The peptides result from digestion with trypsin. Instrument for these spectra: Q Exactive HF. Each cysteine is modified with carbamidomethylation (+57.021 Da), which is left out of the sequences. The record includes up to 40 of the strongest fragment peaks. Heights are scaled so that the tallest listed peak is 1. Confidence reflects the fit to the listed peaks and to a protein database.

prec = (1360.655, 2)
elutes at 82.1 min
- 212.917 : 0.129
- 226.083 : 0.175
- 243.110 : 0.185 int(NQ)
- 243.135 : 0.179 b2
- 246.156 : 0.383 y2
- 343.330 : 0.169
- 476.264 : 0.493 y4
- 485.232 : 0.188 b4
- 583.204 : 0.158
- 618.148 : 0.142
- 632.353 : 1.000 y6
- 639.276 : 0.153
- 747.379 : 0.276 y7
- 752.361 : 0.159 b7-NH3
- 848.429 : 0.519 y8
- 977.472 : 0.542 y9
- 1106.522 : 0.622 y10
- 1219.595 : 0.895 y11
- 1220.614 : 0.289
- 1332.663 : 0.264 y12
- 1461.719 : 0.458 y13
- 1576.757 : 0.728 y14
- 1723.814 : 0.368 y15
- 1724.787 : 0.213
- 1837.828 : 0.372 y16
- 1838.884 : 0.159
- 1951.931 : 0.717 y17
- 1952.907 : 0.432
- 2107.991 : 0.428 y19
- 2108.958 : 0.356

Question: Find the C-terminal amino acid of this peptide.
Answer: R, that is, arginine.

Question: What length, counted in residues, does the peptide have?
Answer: Residue count: 24.

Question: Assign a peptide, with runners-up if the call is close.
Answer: {"IENQQGVNNFDEILEETDGVMVAR": "90%"}

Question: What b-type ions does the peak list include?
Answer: b2 and b4.

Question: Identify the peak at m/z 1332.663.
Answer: At m/z 1332.663: y12, corresponding to the last 12 residues (ILEETDGVMVAR), charge 1+.

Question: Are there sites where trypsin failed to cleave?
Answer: It has none.